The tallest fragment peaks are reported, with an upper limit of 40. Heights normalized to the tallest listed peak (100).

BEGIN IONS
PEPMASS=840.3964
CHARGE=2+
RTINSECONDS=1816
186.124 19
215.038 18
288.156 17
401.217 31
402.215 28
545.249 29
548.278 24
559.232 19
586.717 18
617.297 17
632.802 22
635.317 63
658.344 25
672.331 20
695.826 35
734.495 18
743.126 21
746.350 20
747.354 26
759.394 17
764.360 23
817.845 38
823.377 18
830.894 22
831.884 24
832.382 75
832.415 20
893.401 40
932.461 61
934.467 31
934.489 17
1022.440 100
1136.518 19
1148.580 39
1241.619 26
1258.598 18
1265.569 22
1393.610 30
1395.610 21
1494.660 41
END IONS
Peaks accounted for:
mz,ion
1022.44,y8
635.32,y5
1494.66,y12
893.40,y7
401.22,y3
1393.61,y11
545.25,b4
658.34,b5
831.88,precursor-NH3++
548.28,y4
764.36,y6
746.35,y6-H2O
186.12,b1
617.30,y5-H2O
Best candidate: [Carbamidomethyl]-KTEELEEESFPER
Match probability: 0.80
Not ruled out: K[Carbamidomethyl]TEELEEESFPER 0.10
Positional isomers that this scan does not fully resolve.
Protein: Thyroid hormone receptor-associated protein 3 (THRAP3, Q9Y2W1) | Observed mass: 1678.778 Da

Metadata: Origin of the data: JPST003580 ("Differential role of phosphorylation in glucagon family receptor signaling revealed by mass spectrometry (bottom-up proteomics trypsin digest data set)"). The sample was prepared from Homo sapiens. Sample details: strain: FreeStyle 293-F; material: cells; treatment: vehicle (DMSO); time: 10 min. Digest: trypsin.